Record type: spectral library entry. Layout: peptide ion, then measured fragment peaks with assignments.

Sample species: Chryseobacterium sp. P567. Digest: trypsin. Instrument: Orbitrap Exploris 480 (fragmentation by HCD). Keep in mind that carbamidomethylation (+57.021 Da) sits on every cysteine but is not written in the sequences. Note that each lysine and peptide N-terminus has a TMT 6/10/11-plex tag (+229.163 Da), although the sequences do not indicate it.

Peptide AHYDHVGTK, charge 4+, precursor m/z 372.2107
110.071 ... 0.601 [H immonium]
136.076 ... 0.048 [Y immonium]
157.126 ... 0.178
202.078 ... 0.101
205.639 ... 0.086
207.124 ... 0.053
230.170 ... 1.000 [tag ion]
235.119 ... 0.053
248.181 ... 0.426
257.171 ... 0.134
275.812 ... 0.068
289.207 ... 0.070
305.697 ... 0.074
313.244 ... 0.060
330.270 ... 0.073
358.682 ... 0.048 [b4^2]
367.271 ... 0.063
376.276 ... 0.596 [y1]
386.260 ... 0.125
395.247 ... 0.264
406.611 ... 0.286
406.946 ... 0.292
413.214 ... 0.094
415.943 ... 0.354
425.524 ... 0.064
427.211 ... 0.084 [b5^2]
430.784 ... 0.120
432.229 ... 0.129
435.800 ... 0.077
438.267 ... 0.062 [b2]
444.782 ... 0.119
473.292 ... 0.139
477.323 ... 0.058 [y2]
484.327 ... 0.136
499.824 ... 0.051
513.335 ... 0.208
534.345 ... 0.123 [y3]
542.313 ... 0.047
610.388 ... 0.095
716.356 ... 0.133 [b4]
Confidence in the match: firm